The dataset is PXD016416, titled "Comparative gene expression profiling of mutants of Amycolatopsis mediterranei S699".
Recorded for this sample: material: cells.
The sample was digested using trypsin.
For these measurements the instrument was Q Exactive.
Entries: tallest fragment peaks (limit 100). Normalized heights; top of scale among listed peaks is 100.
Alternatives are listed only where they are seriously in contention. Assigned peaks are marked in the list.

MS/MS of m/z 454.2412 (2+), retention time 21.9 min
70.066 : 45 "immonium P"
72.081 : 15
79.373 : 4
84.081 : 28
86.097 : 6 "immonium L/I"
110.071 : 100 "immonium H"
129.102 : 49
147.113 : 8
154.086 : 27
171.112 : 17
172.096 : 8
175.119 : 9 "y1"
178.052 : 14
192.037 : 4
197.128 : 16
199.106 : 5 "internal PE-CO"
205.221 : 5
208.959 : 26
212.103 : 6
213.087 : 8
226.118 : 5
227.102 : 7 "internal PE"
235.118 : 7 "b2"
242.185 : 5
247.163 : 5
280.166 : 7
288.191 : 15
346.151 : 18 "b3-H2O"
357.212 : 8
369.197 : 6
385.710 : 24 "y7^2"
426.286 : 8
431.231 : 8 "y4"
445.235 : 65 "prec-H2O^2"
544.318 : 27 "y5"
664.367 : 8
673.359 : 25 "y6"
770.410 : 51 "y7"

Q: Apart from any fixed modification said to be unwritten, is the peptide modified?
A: No, there is none to report.

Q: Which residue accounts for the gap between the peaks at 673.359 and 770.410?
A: That is a gap of 97.051, so it matches proline (P) (residue mass 97.053).

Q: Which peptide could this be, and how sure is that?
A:
- HPELAGQR	very high

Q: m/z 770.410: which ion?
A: Peak m/z 770.410 -> y7: the last 7 residues (PELAGQR), charge 1+.

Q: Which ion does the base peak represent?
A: The signal at m/z 110.071 corresponds to immonium H, namely the immonium ion of histidine.

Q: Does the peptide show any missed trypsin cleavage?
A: Zero missed sites.